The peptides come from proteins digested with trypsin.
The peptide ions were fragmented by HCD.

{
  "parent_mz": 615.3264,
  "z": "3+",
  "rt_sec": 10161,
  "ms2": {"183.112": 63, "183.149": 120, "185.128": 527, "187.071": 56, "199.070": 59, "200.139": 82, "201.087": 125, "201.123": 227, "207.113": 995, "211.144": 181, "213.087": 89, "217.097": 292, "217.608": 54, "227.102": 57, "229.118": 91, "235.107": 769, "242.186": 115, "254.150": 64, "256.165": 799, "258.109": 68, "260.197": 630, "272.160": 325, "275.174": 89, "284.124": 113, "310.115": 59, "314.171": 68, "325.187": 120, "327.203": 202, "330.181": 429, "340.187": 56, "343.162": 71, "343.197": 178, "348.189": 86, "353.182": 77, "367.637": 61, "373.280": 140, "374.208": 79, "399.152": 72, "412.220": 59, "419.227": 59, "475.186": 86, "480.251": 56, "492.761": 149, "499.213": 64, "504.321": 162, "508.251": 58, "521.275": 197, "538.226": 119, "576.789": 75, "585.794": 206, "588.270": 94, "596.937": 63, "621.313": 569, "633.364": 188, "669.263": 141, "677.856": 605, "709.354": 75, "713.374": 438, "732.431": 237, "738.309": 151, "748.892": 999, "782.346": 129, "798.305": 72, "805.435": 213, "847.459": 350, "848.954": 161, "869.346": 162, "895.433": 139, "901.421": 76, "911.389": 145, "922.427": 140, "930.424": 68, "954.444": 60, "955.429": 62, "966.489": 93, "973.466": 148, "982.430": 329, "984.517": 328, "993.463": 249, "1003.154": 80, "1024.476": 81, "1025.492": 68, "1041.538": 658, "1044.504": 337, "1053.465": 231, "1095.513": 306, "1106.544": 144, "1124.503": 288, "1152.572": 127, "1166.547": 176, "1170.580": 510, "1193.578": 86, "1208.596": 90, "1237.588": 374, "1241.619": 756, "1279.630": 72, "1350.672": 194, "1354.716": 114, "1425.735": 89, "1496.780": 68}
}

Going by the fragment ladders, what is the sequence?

The precursor sits at m/z 615.3264 with charge 3+, so the neutral mass is 1842.957 Da.

Reading from the C-terminal end, the y series starts at water plus a proton (19.018):
y2 260.197: +241.179 = tentatively K + L/I, order unknown
y3 373.280: +113.083 = L/I
y4 504.321: +131.041 = M
y5 633.364: +129.043 = E
y6 732.431: +99.067 = V
y7 847.459: +115.028 = D
y8 984.517: +137.058 = H
y9 1041.538: +57.021 = G
y10 1170.580: +129.042 = E
y11 1241.619: +71.039 = A
y13 1425.735: +184.116 = tentatively A + L/I, order unknown
y14 1496.780: +71.045 = A
Between the last y ion and the whole peptide (MH+): 347.18 = an unread stretch

b fragments, read from the N-terminus, starting with one proton (1.007):
b2 235.107: +234.100 = tentatively A + Y, or F + S, or H + P, order unknown
b3 348.189: +113.082 = L/I
b4 419.227: +71.038 = A

Combined: <234.100>LA<184.116>AEGHDVEML<241.179>. These steps give only the mass of each gap. Leu and Ile weigh the same, so both are written L.

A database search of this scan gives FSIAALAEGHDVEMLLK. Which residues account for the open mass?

Gap 234.100 -> FS (234.100)
Gap 184.116 -> AL (184.121)
Gap 241.179 -> LK (241.179)
Whole peptide: calculated 1842.955 Da, measured 1842.957.

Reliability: 0.99
Peak assignments:
260.197	y2
373.280	y3
504.321	y4
633.364	y5
732.431	y6
847.459	y7
984.517	y8
492.761	y8++
1041.538	y9
521.275	y9++
1170.580	y10
585.794	y10++
1241.619	y11
621.313	y11++
677.856	y12++
1425.735	y13
713.374	y13++
1496.780	y14
748.892	y14++
805.435	y15++
848.954	y16++
235.107	b2
348.189	b3
419.227	b4
242.186	y2-H2O
1152.572	y10-H2O
576.789	y10-H2O++
217.097	b2-H2O
330.181	b3-H2O
207.113	a2
183.112	int. SI-H2O
185.128	int. IA
187.071	int. EG
201.087	int. AE
201.123	int. SI
229.118	int. VE
254.150	int. SIA-H2O
256.165	int. IAA
258.109	int. AEG
272.160	int. SIA
310.115	int. GHD
314.171	int. LAE
327.203	int. AALA
343.197	int. SIAA
475.186	int. DVEM